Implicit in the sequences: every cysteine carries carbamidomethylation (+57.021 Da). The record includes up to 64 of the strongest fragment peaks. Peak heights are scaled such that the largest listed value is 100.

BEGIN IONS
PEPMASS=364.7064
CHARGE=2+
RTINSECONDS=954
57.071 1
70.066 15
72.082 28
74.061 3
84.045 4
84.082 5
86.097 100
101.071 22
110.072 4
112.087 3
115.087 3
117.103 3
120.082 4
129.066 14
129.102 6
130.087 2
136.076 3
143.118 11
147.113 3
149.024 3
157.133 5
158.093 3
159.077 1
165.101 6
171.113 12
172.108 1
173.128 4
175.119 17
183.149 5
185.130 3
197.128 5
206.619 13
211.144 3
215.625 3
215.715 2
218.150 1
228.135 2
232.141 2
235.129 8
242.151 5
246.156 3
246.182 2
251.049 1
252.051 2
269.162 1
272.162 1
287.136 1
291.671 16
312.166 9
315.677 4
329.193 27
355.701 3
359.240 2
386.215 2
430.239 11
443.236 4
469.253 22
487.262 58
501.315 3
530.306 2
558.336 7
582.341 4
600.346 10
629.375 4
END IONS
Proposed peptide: GALGTPGR [99%]
Mods: none | Elemental formula: C30H53N11O10 | Precursor error: +0.8 ppm | Backbone bonds with an ion: 6 of 7 | Protein: Vitamin B12-dependent ribonucleotide reductase (nrdJ, Q0RDY5) | Residues: 81-88 | Measured neutral mass: 727.398 Da
Ion assignments: 70.066 -> imm(P), 74.061 -> imm(T), 86.097 -> imm(L/I), 101.071 -> a2, 112.087 -> imm(R-NH3), 129.066 -> b2, 143.118 -> int(LG-CO), 157.133 -> int(AL-CO), 158.093 -> y1-NH3, 159.077 -> int(GT), 171.113 -> int(LG), 175.119 -> y1, 185.130 -> int(AL), 206.619 -> y4-H2O²⁺, 215.625 -> y4²⁺, 232.141 -> y2, 235.129 -> y5-H2O²⁺, 242.151 -> b3, 272.162 -> int(LGT), 291.671 -> y6-H2O²⁺, 312.166 -> y3-NH3, 329.193 -> y3, 355.701 -> prec-H2O²⁺, 430.239 -> y4, 469.253 -> y5-H2O, 487.262 -> y5, 582.341 -> y6-H2O, 600.346 -> y6

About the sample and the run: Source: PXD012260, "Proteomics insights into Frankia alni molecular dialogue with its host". The biological material was derived from Frankia alni ACN14a. Conditions of this sample: strain: ACN14a. Proteolytic enzyme: trypsin. Spectrometer: Q Exactive.